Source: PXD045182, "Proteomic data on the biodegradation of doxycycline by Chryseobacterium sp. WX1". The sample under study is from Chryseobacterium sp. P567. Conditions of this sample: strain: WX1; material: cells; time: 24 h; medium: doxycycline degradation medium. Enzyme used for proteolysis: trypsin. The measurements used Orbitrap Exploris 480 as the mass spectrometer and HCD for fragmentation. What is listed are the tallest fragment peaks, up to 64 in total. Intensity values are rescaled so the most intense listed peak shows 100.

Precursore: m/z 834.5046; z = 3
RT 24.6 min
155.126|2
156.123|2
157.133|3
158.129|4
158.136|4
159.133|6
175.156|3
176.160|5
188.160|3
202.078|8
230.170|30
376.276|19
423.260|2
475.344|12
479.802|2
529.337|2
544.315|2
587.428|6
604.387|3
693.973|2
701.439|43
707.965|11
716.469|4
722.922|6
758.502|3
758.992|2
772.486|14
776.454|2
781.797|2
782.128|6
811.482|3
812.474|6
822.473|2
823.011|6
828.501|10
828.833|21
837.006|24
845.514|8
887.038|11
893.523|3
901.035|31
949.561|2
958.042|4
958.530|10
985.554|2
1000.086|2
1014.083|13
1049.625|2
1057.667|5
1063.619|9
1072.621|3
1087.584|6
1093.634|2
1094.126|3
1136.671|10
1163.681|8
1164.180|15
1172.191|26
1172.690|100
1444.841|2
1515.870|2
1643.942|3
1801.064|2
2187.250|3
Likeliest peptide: [+229.1629]-K[+229.1629]EEIVK[+229.1629]EEQPEVK[+229.1629], 0.99
Error: -0.2 ppm
Intensity explained: 53%
Bond coverage: 12 of 12
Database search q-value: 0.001
Precursor neutral mass: 2500.492 Da
Ion assignments: tag ion = 230.170, y1 = 376.276, b3++ = 423.260, y2 = 475.344, b4++ = 479.802, b5++ = 529.337, b1 = 587.428, y3 = 604.387, y4 = 701.439, b6++ = 707.965, b2 = 716.469, y8++ = 722.922, b7++ = 772.486, y5-H2O = 811.482, y5-NH3 = 812.474, p-H2O+++ = 828.501, p-NH3+++ = 828.833, b8++ = 837.006, b3 = 845.514, y11++ = 893.523, b9++ = 901.035, b10++ = 949.561, y12++ = 958.042, b11++ = 1014.083, b5 = 1057.667, b12++ = 1063.619, y7 = 1087.584, y8 = 1444.841, b9 = 1801.064